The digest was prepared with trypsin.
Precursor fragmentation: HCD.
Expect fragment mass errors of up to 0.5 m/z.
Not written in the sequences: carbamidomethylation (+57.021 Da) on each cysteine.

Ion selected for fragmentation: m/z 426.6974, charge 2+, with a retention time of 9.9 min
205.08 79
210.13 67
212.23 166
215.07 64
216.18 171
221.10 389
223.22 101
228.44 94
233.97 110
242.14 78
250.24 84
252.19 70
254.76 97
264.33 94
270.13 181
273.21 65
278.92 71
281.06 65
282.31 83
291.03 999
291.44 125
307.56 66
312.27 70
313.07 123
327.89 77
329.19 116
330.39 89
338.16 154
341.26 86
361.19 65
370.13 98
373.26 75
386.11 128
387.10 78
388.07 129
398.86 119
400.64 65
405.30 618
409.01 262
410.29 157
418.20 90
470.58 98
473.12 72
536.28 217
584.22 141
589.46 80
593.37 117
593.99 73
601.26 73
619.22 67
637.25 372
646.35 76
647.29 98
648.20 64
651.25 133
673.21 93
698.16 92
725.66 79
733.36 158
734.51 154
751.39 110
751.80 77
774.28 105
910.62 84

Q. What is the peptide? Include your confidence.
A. TNTMNGSK, very strong

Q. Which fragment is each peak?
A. 291.03 [y3] | 405.30 [y4] | 637.25 [y6] | 536.28 [y5] | 216.18 [b2] | 733.36 [y7-H2O] | 233.97 [y2] | 751.39 [y7] | 601.26 [b6-H2O] | 273.21 [y3-H2O]

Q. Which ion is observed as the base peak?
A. m/z 291.03 is assigned as y3, that is, the last 3 residues (GSK), charge 1+.

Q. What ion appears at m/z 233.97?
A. The ion y2 gives the peak at m/z 233.97; it corresponds to the last 2 residues (SK), charge 1+.

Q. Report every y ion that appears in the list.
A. y2, y3, y4, y5, y6 and y7.